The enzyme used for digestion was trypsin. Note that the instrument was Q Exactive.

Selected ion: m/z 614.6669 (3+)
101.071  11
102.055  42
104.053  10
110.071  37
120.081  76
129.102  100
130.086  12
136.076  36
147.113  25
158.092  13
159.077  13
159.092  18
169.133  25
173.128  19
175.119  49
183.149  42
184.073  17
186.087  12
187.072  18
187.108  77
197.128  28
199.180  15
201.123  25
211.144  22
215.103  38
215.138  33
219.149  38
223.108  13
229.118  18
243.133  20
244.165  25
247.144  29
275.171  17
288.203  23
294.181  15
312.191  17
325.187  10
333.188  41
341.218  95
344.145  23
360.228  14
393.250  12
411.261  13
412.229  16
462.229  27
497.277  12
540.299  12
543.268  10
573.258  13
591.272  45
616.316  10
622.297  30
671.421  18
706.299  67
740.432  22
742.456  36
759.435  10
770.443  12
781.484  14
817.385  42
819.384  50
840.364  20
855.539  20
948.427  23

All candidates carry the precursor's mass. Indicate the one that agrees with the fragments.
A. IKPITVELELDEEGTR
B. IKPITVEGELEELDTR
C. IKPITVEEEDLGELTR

IKPITVELELDEEGTR (A). The counts of b and y ions that match are 8 for A, 2 for B and 2 for C.

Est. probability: 0.98
What each peak is: 102.055 (immonium E), 158.092 (y1-NH3), 175.119 (y1), 223.108 (y4-NH3²⁺), 294.181 (int. PIT-H2O), 312.191 (int. PIT), 333.188 (y3), 411.261 (int. PITV), 462.229 (y4), 540.299 (int. PITVE), 573.258 (y5-H2O), 591.272 (y5), 706.299 (y6), 781.484 (b7), 819.384 (y7), 948.427 (y8)